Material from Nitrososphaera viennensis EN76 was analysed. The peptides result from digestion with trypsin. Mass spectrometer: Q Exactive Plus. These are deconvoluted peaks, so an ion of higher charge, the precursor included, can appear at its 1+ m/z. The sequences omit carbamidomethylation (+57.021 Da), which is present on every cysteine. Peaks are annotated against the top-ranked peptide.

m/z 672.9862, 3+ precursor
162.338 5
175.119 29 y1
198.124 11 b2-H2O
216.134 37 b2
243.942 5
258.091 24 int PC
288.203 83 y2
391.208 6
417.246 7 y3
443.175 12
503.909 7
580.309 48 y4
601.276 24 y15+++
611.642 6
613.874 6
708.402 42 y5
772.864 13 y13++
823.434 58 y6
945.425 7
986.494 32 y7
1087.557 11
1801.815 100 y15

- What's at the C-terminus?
  R, arginine.

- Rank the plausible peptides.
  KSPCGQGTNTYDKYELR (0.99)